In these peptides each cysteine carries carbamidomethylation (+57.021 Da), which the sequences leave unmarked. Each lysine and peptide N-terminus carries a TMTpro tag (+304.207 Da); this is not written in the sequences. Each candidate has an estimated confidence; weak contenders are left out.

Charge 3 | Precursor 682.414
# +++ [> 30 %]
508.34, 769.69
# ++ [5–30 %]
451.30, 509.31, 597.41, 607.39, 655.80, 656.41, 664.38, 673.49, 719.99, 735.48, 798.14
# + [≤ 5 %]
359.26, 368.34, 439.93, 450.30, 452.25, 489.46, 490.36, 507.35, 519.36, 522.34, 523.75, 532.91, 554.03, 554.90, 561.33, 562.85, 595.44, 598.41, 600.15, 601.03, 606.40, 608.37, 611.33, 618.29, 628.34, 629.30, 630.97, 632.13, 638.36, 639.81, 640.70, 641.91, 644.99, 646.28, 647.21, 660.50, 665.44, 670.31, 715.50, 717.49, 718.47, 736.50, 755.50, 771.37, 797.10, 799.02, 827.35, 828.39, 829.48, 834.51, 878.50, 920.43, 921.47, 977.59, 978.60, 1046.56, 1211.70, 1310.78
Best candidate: TLPVYVSFVQVGK (confidence 99%)
Elemental formula: C85[13C]14H159N17[15N]4O24; Explained intensity: 70%; Cleavages seen: 6 of 12; Source protein: Ankyrin 3 (Ank3, A0ABK0M8U1); Species: Rattus norvegicus; Residues the ladder does not order: T1-V6, S7-F8
Identified fragments:
- 451.30: y1
- 508.34: y2
- 607.39: y3
- 735.48: y4
- 977.59: b6
- 489.46: b6^2+
- 606.40: b8^2+
- 655.80: b9^2+
- 719.99: b10^2+
- 769.69: b11^2+
- 798.14: b12^2+
- 523.75: b7-18^2+
- 597.41: b8-18^2+
- 452.25: y1 iso1
- 509.31: y2 iso1
- 608.37: y3 iso1
- 736.50: y4 iso1
- 978.60: b6 iso1

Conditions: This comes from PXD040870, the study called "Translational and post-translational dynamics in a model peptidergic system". The sample was taken from Rattus norvegicus. Experimental condition: strain: Sprague Dawley; material: supraoptic nucleus (neuronal cell bodies); group: treatments mixed within TMT plex: control and 48 h water deprivation; fraction: 13. The proteins were cleaved with trypsin. Spectra were acquired by CID fragmentation; the instrument was Orbitrap Fusion Lumos. Low-resolution MS/MS; allow 0.5 m/z on fragment masses.